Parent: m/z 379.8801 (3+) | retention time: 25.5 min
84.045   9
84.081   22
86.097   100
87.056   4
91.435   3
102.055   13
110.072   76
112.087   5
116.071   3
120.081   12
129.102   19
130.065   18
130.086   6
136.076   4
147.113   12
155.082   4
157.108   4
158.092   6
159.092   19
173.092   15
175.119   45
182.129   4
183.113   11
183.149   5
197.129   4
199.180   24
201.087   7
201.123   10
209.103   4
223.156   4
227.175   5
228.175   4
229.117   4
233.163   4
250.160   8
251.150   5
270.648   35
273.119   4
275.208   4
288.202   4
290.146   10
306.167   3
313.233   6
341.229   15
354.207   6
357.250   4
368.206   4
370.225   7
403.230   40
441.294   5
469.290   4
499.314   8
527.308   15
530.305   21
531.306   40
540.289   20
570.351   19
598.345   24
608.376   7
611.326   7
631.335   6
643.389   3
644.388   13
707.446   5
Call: RIAWAHLDR
P(correct): 99%
Runners-up: none found
Modified residues: none; Error: -1.6 ppm; Matched intensity: 58%; Bonds covered: 6 of 8; From protein: Transcription elongation factor, mitochondrial (Tefm, Q5SSK3); Residues: 181-189; Measured neutral mass: 1136.618 Da
Fragment assignments:
imm(L/I)	86.097
imm(H)	110.072
y1	175.119
y3	403.230
y4++	270.648
b5	598.345
y4	540.289
a5	570.351
imm(W)	159.092
b4	527.308
b3	341.229
internal LD-CO	201.123
y2	290.146
a4	499.314
y5	611.326
a3	313.233
y1-NH3	158.092
imm(R-NH3)	112.087
internal HL	251.150
y2-NH3	273.119
internal AH	209.103
b6++	368.206
y1-H2O	157.108
internal HL-CO	223.156
internal LD	229.117
y5++	306.167

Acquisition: The sample was prepared from Mus musculus. Sample conditions: strain: B16F10; material: cells; genotype: stable expression of TurboID-MFN2; extract: streptavidin pull-down of biotinylated proteins. Proteins were proteolysed with trypsin. Tandem mass spectra were obtained on Q Exactive by means of HCD fragmentation.